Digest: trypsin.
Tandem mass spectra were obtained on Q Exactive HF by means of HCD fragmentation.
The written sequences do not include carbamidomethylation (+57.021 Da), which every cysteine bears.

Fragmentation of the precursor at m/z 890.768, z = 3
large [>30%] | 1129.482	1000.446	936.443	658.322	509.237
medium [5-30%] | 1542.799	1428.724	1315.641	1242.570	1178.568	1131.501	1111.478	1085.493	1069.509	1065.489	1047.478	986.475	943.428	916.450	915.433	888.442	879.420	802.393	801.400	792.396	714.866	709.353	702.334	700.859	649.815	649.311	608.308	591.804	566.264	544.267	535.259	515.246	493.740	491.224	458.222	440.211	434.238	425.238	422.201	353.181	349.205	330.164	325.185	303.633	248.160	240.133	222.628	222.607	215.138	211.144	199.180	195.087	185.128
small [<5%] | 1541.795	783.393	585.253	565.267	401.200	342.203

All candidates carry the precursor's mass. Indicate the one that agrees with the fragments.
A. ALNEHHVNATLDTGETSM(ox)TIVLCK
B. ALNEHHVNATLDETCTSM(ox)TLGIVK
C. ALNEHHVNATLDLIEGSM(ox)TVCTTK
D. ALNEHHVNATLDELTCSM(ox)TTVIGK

ALNEHHVNATLDLIEGSM(ox)TVCTTK, option C.

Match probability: 99%
Peak labels:
185.128  b_2+
215.138  internal-TL
248.160  y_2+
330.164  internal-TLD
342.203  internal-LDL
349.205  y_3+
401.200  b_7++
458.222  b_8++
491.224  y_4-H2O+
493.740  b_9++
509.237  y_4+
535.259  b_10-H2O++
544.267  b_10++
565.267  b_5+
591.804  b_11-H2O++
608.308  y_5+
649.311  b_12-H2O++
649.815  b_12-NH3++
658.322  b_12++
702.334  b_6+
709.353  y_6+
714.866  b_13++
783.393  b_7-H2O+
792.396  y_14++
801.400  b_7+
879.420  y_8-CH4SO+
915.433  b_8+
936.443  y_9-CH4SO+
943.428  y_8+
986.475  b_9+
1000.446  y_9+
1065.489  y_10-CH4SO+
1069.509  b_10-H2O+
1111.478  y_10-H2O+
1129.482  y_10+
1178.568  y_11-CH4SO+
1242.570  y_11+
1315.641  b_12+
1428.724  b_13+
1541.795  b_14+
1542.799  b_14+ isotope